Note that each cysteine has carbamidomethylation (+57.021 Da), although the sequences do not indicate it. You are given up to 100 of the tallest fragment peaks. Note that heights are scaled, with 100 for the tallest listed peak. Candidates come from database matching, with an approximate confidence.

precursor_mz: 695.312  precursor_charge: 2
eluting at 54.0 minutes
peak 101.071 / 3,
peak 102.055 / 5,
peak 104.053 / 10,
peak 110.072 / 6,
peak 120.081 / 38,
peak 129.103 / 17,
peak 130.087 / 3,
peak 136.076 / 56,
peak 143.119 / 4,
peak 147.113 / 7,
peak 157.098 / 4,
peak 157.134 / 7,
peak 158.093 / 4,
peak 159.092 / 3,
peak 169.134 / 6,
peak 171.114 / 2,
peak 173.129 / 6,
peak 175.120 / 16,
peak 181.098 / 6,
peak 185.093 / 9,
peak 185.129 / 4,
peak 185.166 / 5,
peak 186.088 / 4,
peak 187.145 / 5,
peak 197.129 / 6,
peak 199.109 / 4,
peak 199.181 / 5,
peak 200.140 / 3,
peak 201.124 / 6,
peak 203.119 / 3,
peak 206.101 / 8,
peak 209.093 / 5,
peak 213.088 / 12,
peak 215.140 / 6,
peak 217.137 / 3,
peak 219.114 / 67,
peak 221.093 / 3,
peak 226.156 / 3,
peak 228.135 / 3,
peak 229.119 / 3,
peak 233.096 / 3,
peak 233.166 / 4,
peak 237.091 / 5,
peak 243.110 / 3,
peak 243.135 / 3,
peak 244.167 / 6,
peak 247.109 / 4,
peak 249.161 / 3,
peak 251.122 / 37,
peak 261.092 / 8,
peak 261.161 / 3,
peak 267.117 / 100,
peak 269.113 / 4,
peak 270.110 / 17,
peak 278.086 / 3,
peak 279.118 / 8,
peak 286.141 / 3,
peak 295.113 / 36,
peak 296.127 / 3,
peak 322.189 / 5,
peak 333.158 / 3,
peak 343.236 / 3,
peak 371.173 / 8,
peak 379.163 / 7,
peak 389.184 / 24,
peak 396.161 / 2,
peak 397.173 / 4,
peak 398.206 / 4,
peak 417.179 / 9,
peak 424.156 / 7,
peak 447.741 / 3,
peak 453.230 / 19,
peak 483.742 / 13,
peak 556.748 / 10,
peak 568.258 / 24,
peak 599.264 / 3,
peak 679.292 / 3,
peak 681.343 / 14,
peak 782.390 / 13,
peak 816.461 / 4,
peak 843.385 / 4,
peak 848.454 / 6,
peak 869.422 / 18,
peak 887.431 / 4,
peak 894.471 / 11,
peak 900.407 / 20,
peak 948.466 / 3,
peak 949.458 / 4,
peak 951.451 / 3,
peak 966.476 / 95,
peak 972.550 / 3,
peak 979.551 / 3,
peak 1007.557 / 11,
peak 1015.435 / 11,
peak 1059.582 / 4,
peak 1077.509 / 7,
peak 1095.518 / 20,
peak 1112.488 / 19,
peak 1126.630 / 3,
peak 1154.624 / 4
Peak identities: 102.06 E immonium, 104.05 M immonium, 120.08 F immonium, 136.08 Y immonium, 157.10 PS-CO internal, 158.09 y1-NH3, 175.12 y1, 185.09 PS internal, 187.15 TI-CO internal, 197.13 TI-H2O internal, 201.12 ID-CO internal, 215.14 TI internal, 229.12 ID internal, 233.10 ME-CO internal, 261.09 ME internal, 267.12 a2, 286.14 PST internal, 295.11 b2, 322.19 y2, 396.16 a3, 424.16 b3, 453.23 y3, 483.74 y8 2+, 568.26 y4, 681.34 y5, 782.39 y6, 869.42 y7, 948.47 y8-H2O, 949.46 y8-NH3, 966.48 y8, 1077.51 y9-H2O, 1095.52 y9
Match: YMEPSTIDMFR
Probability: 0.99
Formula: C61H92N14O19S2 | Theoretical neutral mass: 1388.6105 Da | Intensity explained: 53% | Bonds covered: 9 of 10 | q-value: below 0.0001 | Order not shown by the fragments: Y1-M2
Likely interfering peptide: MFPDGFPYTCR/2 at m/z 695.80, with 279.12 b2, 599.26 y4, 843.39 y6, 900.41 y7, 1015.44 y8, 1112.49 y9

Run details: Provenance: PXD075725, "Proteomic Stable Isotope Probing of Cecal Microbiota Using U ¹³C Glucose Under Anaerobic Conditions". Proteins extracted from anaerobic cultures, FASP trypsin digestion (30 kDa filters), desalted; 1 µg peptides on XSelect CSH C18 nanoLC, 90 min gradient, Orbitrap Fusion DDA, HCD MS2 at 30,000 resolution, 5 m/z isolation window. Recorded for this sample: organism: mouse cecal microbiota; treatment: 100% U-13C glucose labelling; medium: deoxygenated M9 medium with 0.3 g/L sodium thioglycolate; setting: anaerobic incubation. Protease used: trypsin. Instrument and fragmentation method: Orbitrap Fusion Lumos, HCD.